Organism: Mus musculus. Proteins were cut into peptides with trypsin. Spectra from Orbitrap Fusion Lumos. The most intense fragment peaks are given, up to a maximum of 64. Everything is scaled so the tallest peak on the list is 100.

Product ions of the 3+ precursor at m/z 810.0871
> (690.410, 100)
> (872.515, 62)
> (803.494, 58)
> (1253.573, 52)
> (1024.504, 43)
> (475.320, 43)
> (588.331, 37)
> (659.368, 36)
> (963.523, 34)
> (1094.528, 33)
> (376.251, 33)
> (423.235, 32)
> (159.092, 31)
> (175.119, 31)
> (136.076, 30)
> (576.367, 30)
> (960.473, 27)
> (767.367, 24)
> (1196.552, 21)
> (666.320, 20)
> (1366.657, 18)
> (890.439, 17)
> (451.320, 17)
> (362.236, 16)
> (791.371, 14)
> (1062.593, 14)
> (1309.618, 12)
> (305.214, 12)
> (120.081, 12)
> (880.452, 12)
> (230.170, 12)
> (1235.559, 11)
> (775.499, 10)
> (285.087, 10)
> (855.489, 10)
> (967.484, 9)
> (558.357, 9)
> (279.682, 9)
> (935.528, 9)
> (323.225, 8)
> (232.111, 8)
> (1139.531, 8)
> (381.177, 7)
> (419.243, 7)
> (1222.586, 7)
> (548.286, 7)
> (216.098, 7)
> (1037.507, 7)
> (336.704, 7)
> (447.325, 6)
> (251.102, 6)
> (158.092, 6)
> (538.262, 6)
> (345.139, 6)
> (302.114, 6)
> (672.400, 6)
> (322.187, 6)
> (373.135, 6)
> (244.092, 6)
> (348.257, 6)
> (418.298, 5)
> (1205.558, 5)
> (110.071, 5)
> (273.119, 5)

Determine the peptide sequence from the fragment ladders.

From precursor m/z 810.0871 and charge 3+, the neutral mass comes to 2427.239 Da.

Reading the y ions from the C-terminus, with water plus a proton (19.018) as the start:
y1 175.119: +156.101 = R
y2 322.187: +147.068 = F
y3 423.235: +101.048 = T
y4 538.262: +115.027 = D
y(n) 666.320: +128.058 = a gap that may be Q, or A + G (this step gives no order)
y(n) 767.367: +101.047 = T
y(n) 880.452: +113.085 = L/I
y(n) 967.484: +87.032 = S
y(n) 1024.504: +57.020 = G
y(n) 1139.531: +115.027 = D
y(n) 1196.552: +57.021 = G
y(n) 1253.573: +57.021 = G
y(n) 1366.657: +113.084 = L/I
Delta mass, final y ion to intact peptide (MH+): 1061.59 = a gap that this step does not resolve

From the N-terminus, the b series, with one proton (1.007) as its origin:
b1 362.236: +361.229 = G with the terminal +304.21
b2 475.320: +113.084 = L/I
b3 576.367: +101.047 = T
b4 690.410: +114.043 = N
b5 803.494: +113.084 = L/I
b6 963.523: +160.029 = C(+57.02)
b7 1062.593: +99.070 = V

These steps get as far as [TMTpro]-GLTNLC[Carbamidomethyl]VLGGDGSLT<128.058>DTFR, leaving the gaps open. L = Leu or Ile.

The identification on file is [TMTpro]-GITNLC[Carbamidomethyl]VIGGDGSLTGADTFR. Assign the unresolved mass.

GA accounts for the 128.058 gap (calc. 128.059).
Peptide mass: 2427.239 Da (calculated).

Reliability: 0.99
Annotation: 175.119: y(1) +R, 322.187: y(2) +F, 423.235: y(3) +T, 538.262: y(4) +D, 666.320: y(6) +GA, 767.367: y(7) +T, 880.452: y(8) +L, 967.484: y(9) +S, 1024.504: y(10) +G, 1139.531: y(11) +D, 1196.552: y(12) +G, 1253.573: y(13) +G, 1366.657: y(14) +I, 362.236: b(1) +[TMTpro]-G, 475.320: b(2) +I, 576.367: b(3) +T, 690.410: b(4) +N, 803.494: b(5) +L, 963.523: b(6) +C[Carbamidomethyl], 1062.593: b(7) +V, 158.092: y(1)-NH3, 1235.559: y(13)-H2O, 558.357: b(3)-H2O, 672.400: b(4)-H2O, 447.325: a(2), 775.499: a(5), 935.528: a(6), 216.098: internal TN, 244.092: internal GAD, 345.139: internal TGAD, 120.081: immonium F, 305.214: intact tag